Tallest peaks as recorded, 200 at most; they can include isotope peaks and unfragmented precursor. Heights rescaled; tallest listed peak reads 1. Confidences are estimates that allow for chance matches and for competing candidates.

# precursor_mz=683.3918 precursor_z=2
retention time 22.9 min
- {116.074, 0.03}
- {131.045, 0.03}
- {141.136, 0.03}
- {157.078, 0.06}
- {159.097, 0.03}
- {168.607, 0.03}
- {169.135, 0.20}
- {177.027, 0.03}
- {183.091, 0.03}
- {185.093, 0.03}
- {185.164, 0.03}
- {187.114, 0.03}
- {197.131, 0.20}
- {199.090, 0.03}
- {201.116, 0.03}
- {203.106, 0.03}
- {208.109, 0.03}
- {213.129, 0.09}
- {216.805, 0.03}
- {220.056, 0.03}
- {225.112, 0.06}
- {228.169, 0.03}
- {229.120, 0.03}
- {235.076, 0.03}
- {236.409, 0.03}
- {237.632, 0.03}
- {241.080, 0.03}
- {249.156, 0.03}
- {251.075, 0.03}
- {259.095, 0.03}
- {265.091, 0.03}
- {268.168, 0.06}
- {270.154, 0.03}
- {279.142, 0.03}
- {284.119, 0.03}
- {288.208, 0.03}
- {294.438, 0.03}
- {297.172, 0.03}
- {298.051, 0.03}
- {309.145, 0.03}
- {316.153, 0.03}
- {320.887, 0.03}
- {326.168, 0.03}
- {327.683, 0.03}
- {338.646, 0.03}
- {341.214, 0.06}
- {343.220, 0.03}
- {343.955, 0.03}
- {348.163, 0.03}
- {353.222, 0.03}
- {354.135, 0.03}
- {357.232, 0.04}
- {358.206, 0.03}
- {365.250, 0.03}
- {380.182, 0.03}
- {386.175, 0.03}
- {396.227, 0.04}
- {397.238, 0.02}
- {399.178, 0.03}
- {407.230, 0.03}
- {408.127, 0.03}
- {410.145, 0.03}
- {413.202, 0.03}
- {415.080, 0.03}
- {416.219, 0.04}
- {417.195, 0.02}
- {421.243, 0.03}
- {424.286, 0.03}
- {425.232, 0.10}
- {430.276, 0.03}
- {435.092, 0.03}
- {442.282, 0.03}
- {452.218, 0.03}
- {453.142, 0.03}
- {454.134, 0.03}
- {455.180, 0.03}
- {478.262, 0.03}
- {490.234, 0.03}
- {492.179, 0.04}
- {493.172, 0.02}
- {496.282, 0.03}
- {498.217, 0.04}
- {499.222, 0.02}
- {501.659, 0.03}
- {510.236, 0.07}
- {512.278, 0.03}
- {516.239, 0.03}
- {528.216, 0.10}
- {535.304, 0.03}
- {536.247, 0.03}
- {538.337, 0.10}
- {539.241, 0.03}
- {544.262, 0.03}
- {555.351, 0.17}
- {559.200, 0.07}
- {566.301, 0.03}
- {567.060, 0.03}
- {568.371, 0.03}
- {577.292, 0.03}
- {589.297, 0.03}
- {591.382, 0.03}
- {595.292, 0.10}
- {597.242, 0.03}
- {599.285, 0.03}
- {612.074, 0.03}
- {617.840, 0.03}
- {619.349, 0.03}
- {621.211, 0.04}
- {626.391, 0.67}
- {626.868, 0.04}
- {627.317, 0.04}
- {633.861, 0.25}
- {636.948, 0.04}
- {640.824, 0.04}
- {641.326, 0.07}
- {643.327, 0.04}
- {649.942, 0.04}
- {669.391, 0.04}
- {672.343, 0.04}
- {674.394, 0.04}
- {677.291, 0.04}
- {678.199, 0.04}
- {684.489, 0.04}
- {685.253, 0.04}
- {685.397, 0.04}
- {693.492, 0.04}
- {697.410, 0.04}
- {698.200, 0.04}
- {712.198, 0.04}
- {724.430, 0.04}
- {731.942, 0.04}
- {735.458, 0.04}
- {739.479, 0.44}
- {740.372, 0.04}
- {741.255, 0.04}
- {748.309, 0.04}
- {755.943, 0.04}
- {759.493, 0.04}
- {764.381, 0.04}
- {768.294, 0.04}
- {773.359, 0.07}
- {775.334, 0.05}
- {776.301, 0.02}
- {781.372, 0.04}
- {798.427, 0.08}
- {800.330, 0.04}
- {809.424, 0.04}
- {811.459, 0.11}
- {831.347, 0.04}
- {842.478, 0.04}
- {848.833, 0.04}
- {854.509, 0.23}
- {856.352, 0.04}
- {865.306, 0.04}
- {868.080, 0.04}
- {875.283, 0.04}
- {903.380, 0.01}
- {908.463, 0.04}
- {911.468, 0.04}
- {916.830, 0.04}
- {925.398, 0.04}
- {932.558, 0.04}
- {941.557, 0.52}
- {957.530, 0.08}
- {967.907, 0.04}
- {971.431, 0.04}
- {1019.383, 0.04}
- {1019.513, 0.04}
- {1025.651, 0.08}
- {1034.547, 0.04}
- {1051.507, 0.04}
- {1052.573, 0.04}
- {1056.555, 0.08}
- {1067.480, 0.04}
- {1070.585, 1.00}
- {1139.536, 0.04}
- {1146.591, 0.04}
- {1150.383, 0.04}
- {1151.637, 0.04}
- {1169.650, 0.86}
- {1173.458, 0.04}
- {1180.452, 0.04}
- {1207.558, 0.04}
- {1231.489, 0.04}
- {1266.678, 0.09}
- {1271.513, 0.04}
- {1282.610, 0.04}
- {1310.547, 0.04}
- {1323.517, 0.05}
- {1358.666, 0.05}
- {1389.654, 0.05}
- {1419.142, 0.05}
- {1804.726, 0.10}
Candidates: {"VPVESDIAPVARL": "99%"}
Elemental formula: C61H104N16O19
Calculated monoisotopic mass: 1364.7664 Da
Intensity explained: 46%
Bond coverage: 11 of 12
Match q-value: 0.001
Protein: Alpha-2-macroglobulin (A2M, Q7SIH1)
Position in protein: 528-540
Precursor neutral mass: 1364.769 Da
Explained peaks:
a2: 169.135
b2: 197.131
int(VE): 229.120
int(APV): 268.168
y2: 288.208
int(VES): 316.153
int(PVE): 326.168
a4: 397.238
b4-H2O: 407.230
int(PVES): 413.202
b4: 425.232
b5: 512.278
y5-NH3: 538.337
y5: 555.351
b12++: 617.840
y6: 626.391
b6: 627.317
y12++: 633.861
prec-H2O++: 674.394
y7: 739.479
b7: 740.372
y8: 854.509
b9: 908.463
y9: 941.557
y10-H2O: 1052.573
y10: 1070.585
y11-H2O: 1151.637
y11: 1169.650
y12: 1266.678

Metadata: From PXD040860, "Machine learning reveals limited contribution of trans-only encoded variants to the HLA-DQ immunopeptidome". organism=Homo sapiens. Conditions of this sample: run type: fraction series; strain: IHW09093; material: HLA-homozygous B lymphoblastoid cells; medium: RPMI with 15% fetal bovine serum and sodium pyruvate; extract: HLA-DQ-bound peptides (SPVL3 antibody affinity eluate); fraction: RP-HPLC fraction 21. Measurement was carried out with no protease digestion. The instrument in this experiment was TripleTOF 5600.